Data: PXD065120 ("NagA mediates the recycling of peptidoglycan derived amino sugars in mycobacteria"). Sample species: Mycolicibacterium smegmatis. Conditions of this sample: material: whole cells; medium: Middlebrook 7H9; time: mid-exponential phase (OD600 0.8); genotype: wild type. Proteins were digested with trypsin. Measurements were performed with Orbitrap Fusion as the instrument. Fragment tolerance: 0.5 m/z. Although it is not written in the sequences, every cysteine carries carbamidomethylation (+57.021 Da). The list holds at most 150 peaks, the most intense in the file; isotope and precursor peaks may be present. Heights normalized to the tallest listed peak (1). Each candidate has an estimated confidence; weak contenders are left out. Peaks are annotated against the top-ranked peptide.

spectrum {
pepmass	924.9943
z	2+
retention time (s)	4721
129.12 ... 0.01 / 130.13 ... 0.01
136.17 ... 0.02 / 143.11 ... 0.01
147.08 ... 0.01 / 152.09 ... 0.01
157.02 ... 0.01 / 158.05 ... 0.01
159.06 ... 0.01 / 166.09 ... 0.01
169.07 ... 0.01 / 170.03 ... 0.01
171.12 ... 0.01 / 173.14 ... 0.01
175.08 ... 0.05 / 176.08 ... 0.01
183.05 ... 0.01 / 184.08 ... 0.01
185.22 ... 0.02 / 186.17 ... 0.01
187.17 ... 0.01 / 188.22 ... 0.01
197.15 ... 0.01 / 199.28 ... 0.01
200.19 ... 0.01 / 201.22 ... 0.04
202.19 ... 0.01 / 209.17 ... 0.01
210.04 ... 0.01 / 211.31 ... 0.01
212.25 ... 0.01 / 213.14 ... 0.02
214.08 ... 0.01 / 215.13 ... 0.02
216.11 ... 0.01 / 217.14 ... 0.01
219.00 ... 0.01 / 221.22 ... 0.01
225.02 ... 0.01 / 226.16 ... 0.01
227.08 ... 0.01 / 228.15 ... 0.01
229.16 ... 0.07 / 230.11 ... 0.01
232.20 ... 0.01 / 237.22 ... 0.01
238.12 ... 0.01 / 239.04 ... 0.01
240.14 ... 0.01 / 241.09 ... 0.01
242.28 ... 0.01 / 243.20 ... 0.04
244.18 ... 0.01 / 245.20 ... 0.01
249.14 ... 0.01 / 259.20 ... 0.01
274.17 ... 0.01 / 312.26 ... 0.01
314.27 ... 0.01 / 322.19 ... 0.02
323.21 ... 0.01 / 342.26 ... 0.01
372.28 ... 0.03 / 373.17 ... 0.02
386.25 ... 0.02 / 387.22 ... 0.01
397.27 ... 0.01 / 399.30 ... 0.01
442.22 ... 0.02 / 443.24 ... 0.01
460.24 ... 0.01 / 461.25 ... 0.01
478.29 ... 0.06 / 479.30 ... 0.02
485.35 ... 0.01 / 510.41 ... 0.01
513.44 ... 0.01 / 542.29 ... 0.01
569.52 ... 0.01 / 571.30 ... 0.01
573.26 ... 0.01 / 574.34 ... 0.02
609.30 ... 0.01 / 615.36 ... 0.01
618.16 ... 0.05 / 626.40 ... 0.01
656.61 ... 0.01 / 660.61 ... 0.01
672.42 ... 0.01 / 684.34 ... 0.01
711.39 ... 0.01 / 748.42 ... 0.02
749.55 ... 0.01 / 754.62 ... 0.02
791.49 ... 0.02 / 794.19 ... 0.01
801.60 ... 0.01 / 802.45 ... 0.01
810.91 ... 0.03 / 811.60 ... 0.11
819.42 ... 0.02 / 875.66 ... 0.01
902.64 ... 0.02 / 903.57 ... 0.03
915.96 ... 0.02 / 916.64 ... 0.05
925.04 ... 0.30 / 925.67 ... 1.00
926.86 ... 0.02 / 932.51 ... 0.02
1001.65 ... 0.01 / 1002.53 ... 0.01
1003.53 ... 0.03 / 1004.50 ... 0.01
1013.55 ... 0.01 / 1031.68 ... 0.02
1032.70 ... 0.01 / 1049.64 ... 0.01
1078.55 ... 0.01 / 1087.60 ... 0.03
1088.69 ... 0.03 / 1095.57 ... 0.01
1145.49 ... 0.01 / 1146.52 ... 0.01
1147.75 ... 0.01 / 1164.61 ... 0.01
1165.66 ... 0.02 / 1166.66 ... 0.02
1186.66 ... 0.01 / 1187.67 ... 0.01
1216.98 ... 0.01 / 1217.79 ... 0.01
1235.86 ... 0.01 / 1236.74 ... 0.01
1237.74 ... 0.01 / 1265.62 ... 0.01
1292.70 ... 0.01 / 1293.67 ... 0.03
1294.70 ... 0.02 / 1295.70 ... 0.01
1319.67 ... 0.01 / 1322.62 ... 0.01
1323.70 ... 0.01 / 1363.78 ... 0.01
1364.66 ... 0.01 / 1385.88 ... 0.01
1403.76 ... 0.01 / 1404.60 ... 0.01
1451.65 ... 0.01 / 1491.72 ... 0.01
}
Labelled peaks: y1+ +R at 175.08 | y2+ +F at 322.19 | y3+ +R at 478.29 | y10++ at 574.34 | y11++ +S at 618.16 | y12+ +E at 1363.78 | y14++ +SG at 754.62 | y15++ +I at 810.91 | y16++ +E at 875.66 | b2+ +VE at 229.16 | b3+ +I at 342.26 | b6+ +SGE at 615.36 | b8+ +SV at 801.60 | b10+ +VL at 1013.55 | y1-H2O+ at 157.02 | y3-H2O+ at 460.24 | y3-NH3+ at 461.25 | y6-NH3+ at 748.42 | y7-NH3+ at 819.42 | y8-NH3+ at 932.51 | y13-NH3+ at 1403.76 | b7-H2O+ at 684.34 | a2+ at 201.22 | a3+ at 314.27 | precursor-H2O++ at 915.96 | y3+ isotope at 479.30 | y6-NH3+ isotope at 749.55 | y13-NH3+ isotope at 1404.60
Candidate: VEISGESVVLAATDRFR (99%)
Mods: none | Molecular formula: C80H133N23O27 | Monoisotopic mass: 1847.9741 Da | Explained intensity: 18% | Bonds covered: 11 of 16 | Protein: Beta sliding clamp (dnaN, A0QND6) | Organism: Mycolicibacterium smegmatis | Observed mass: 1847.974 Da | Residues the ladder does not order: S4-G5, V9-L10, A11-D14